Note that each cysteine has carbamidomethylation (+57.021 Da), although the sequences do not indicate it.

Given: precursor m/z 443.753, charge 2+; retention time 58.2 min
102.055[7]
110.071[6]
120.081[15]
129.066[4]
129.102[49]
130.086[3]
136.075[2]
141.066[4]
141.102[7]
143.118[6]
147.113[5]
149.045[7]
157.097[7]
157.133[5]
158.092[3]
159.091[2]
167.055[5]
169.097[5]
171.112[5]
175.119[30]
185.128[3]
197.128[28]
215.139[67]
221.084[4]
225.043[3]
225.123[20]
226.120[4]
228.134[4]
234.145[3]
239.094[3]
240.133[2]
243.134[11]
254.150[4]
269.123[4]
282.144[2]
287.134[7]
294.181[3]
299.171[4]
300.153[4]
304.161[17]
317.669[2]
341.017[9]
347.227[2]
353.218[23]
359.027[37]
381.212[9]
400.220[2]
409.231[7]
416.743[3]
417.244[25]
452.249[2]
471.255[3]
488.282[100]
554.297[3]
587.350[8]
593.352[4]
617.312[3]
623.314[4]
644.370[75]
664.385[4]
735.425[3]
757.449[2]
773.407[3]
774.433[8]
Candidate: ELGVAIER - high
Mods: none
Elemental formula: C38H67N11O13
Calculated monoisotopic mass: 885.4920 Da
Intensity explained: 67%
Residues whose order the peaks leave open: none
Assigned peaks:
mz,ion
102.06,a1
129.10,internal-GV-CO
143.12,internal-LG-CO
157.10,internal-GV
157.13,internal-AI-CO
158.09,y1-NH3
171.11,internal-LG
175.12,y1
185.13,internal-AI
215.14,a2
225.12,b2-H2O
228.13,internal-GVA
243.13,b2
282.14,b3-H2O
287.13,y2-NH3
294.18,y5 2+
300.15,b3
304.16,y2
381.21,b4-H2O
400.22,y3-NH3
417.24,y3
452.25,b5-H2O
471.26,y4-NH3
488.28,y4
587.35,y5
644.37,y6
757.45,y7

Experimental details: The proteins were cleaved with trypsin. Instrument: Q Exactive HF (fragmentation by HCD).